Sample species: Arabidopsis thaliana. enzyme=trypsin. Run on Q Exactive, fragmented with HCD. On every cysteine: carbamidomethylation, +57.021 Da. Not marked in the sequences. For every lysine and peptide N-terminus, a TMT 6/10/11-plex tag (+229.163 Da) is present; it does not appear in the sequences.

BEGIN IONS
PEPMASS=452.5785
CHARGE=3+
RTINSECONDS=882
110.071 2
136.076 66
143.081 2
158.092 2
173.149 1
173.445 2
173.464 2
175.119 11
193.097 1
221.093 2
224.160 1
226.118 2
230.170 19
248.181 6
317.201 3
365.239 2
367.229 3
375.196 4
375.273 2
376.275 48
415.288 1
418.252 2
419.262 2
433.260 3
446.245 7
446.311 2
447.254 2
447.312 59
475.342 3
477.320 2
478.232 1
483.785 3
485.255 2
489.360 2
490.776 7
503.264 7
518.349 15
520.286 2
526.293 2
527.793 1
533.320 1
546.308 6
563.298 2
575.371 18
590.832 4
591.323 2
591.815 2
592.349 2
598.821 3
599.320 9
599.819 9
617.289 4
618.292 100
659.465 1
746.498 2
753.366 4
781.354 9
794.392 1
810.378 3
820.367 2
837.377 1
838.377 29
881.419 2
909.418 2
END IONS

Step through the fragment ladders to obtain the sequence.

Precursor (3+) at m/z 452.5785: neutral mass 1354.714 Da.

y ions, from the C-terminus, starting at water plus a proton (19.018):
y1 376.275: +357.257 = K(+229.16)
y2 447.312: +71.037 = A
y3 518.349: +71.037 = A
y4 575.371: +57.022 = G
The whole peptide (MH+) lies 780.35 above the last y ion, matching a gap of unknown composition

b ladder, read from the N-terminal end, beginning with a proton (1.007):
b1 317.201: +316.194 = S with the terminal +229.16
b2 446.245: +129.044 = E
b3 503.264: +57.019 = G
b4 618.292: +115.028 = D
b5 781.354: +163.062 = Y
b6 838.377: +57.023 = G
b7 909.418: +71.041 = A
Taking water and the last b ion from MH+ leaves 428.29 = possibly A + K(+229.16)

Record: peptide SEGDYGAAK, matched; mass 1354.713 Da, calculated.

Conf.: 99%
Annotated peaks: b4 618.292, imm(Y) 136.076, y2 447.312, y1 376.275, b6 838.377, whole tag 230.170, y4 575.371, y3 518.349, b5 781.354, b3 503.264, b2 446.245, a5 753.366, b1 317.201, a6 810.378, a7 881.419, b6-H2O 820.367, b7 909.418, b3-H2O 485.255, int. AA 143.081, a2 418.252, int. YG 221.093, y2(2+) 224.160, int. YG-CO 193.097